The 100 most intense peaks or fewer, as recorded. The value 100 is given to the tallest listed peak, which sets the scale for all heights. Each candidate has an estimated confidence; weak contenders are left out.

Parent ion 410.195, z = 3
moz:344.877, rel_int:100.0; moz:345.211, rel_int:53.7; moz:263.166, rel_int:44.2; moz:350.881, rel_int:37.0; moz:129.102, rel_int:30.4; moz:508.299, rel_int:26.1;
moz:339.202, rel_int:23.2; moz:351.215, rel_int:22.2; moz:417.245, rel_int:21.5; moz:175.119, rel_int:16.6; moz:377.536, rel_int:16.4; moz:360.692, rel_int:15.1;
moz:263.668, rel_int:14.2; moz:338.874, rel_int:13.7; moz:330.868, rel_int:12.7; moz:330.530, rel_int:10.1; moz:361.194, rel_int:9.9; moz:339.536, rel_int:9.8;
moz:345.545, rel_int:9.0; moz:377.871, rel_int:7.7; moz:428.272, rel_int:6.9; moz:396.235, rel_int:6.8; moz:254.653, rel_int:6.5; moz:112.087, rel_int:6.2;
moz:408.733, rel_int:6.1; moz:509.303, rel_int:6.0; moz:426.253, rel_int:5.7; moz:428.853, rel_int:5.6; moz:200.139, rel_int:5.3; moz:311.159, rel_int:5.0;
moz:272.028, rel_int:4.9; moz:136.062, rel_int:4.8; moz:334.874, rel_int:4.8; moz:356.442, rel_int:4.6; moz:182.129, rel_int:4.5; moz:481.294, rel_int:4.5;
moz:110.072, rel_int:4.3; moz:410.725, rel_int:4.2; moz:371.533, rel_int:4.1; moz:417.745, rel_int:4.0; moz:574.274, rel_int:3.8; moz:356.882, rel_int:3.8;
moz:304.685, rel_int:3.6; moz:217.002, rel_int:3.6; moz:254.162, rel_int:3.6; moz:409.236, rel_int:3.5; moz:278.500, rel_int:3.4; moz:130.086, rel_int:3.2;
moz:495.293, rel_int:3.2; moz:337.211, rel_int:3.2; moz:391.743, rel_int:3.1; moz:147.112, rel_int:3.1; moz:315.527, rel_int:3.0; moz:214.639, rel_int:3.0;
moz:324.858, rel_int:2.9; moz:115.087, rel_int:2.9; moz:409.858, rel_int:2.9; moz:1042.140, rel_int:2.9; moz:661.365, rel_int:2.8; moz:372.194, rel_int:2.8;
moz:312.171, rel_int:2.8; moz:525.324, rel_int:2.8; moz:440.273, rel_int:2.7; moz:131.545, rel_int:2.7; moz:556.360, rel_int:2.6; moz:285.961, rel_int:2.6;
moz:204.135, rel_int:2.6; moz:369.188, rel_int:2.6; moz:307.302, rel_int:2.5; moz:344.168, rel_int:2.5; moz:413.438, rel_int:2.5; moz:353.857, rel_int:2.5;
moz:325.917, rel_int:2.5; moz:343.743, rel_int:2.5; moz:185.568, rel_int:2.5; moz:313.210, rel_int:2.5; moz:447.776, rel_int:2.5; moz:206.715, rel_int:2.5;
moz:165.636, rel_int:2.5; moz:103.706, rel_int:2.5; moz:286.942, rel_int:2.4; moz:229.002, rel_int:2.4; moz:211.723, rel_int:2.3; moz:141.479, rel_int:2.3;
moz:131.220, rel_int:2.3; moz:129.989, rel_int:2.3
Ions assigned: y1 175.119, y3 428.272, y3^2 214.639, y4 525.324, y4^2 263.166, b2 200.139, y2-H2O 313.210, y4-NH3 508.299, y4-NH3^2 254.653, y5-H3PO4^2 304.685, b2-H2O 182.129, parent-H3PO4^3 377.536, internal-PPR 351.215, immonium R-NH3 112.087, y4^2+i 263.668, parent-H3PO4^3+i 377.871, y4-NH3+i 509.303
Match: AKS(+79.97)RT(+79.97)PPRR
How sure: high, 99%
Not ruled out: none
Mods: phosphorylation on S3 and phosphorylation on T5
Calculated monoisotopic mass: 1227.5639 Da
Bonds covered: 4 of 8
Source protein: Serine/arginine repetitive matrix protein 2 (SRRM2, Q9UQ35)
Species: Homo sapiens
Measured neutral mass: 1227.563 Da
Residues the ladder does not order: A1-K2, S3-T5, P7-R8

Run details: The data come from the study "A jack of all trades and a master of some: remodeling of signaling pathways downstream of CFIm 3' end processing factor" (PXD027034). Sample origin: Homo sapiens. Recorded for this sample: material: cultured cells (cell line). Instrument for these spectra: Q Exactive HF.